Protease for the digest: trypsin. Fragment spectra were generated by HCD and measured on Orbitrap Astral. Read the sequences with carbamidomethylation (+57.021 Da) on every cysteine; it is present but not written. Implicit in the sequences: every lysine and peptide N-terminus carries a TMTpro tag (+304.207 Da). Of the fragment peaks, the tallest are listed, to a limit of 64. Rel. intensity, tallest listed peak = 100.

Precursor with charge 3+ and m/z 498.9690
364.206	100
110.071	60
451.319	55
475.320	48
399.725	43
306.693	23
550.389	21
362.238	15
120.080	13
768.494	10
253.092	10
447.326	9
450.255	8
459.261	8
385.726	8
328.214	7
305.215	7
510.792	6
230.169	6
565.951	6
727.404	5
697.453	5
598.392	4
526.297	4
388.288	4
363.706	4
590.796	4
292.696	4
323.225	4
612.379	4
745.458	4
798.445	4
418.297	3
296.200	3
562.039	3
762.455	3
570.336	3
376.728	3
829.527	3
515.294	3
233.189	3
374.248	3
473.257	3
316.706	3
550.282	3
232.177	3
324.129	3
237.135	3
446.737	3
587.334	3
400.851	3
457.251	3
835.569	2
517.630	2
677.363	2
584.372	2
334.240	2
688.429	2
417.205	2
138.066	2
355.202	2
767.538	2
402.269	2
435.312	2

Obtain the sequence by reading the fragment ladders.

The 3+ precursor at m/z 498.9690 corresponds to a neutral mass of 1493.885 Da.

y series, C-terminal end first, starting from the mass of water plus a proton (19.018):
y1 451.319: +432.301 = K(+304.21)
y2 550.389: +99.070 = V
y3 697.453: +147.064 = F
y4 768.494: +71.041 = A
From the end of the y ladder to the whole peptide (MH+): 726.40 = an open gap

Reading the b ions from the N-terminus, with a proton (1.007) as the start:
b1 362.238: +361.231 = G with the terminal +304.21
b2 475.320: +113.082 = L/I
b3 612.379: +137.059 = H
b4 727.404: +115.025 = D
b5 798.445: +71.041 = A
Last b ion to MH+ minus water: 678.44 = an open gap

Answer: the peptide is GIHDAFVK, with calculated mass 1493.885 Da. The ladders do not distinguish L from I.

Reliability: 99%
Fragment ions: imm H at 110.071; imm F at 120.080; internal HD at 253.092; whole tag at 305.215; b3^2 at 306.693; internal HDA at 324.129; a1 at 334.240; b4-H2O^2 at 355.202; b1 at 362.238; b4^2 at 364.206; b5^2 at 399.725; a2 at 447.326; y1 at 451.319; b6^2 at 473.257; b2 at 475.320; y6^2 at 510.792; y2 at 550.389; b3 at 612.379; y3 at 697.453; b4 at 727.404; y4 at 768.494; b5 at 798.445